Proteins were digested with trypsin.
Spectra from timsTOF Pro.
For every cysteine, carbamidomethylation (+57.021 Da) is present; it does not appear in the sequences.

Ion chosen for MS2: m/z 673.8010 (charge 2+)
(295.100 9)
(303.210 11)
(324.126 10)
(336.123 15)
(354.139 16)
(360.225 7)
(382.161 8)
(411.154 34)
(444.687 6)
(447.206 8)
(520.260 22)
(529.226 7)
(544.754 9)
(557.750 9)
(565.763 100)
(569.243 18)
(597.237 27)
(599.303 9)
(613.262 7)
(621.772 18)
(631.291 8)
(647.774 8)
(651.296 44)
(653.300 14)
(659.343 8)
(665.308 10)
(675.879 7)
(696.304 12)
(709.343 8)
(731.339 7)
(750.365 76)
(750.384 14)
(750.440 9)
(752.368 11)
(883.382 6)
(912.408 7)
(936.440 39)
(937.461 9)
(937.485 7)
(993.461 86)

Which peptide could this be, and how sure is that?
SEHGWVMCGKR 99%

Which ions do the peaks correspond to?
[(303.210, "y2"), (324.126, "internal-EHG"), (336.123, "b3-H2O"), (354.139, "b3"), (360.225, "y3"), (411.154, "b4"), (520.260, "y4"), (565.763, "y9++"), (569.243, "a5"), (597.237, "b5"), (621.772, "y10-NH3++"), (651.296, "y5"), (696.304, "b6"), (750.365, "y6"), (936.440, "y7"), (993.461, "y8")]